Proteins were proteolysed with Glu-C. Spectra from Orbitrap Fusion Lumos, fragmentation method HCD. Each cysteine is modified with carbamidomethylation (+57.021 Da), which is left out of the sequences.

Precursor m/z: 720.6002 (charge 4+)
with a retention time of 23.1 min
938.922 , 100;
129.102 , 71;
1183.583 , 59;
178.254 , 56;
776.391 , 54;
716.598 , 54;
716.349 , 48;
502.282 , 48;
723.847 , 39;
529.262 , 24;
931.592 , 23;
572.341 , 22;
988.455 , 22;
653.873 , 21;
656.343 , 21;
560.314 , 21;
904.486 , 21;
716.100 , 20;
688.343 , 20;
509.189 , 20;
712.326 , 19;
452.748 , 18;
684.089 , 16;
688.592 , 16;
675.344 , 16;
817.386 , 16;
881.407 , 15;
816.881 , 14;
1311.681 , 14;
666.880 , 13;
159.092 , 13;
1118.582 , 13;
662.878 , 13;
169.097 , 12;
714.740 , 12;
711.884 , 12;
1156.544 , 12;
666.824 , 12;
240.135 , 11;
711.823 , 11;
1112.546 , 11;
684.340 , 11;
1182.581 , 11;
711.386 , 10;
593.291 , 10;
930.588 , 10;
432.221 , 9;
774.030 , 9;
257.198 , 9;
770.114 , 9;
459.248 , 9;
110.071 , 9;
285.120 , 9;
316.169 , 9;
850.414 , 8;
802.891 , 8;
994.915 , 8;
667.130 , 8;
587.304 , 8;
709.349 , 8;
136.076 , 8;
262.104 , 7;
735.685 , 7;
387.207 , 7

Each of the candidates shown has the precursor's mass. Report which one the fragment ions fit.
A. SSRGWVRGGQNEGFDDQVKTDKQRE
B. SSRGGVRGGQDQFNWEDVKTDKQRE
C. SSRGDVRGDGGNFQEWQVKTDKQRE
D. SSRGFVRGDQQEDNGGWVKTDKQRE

(B)
Matched b and y ion counts: 14 for A, 19 for B, 12 for C and 14 for D.

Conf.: 99%
Fragment annotation:
159.092 immonium W
432.221 y3
452.748 y7++
502.282 y8++
529.262 b11++
560.314 y4
593.291 b12++
666.824 b13++
675.344 y5
716.100 parent-H2O++++
716.349 parent-NH3++++
716.598 parent-NH3++++ 13C
723.847 b14++
735.685 b20+++
774.030 b21+++
776.391 y6
816.881 b15++
817.386 b15++ 13C
850.414 y22+++
881.407 b16++
904.486 y7
938.922 b17++
988.455 b18++
1118.582 y9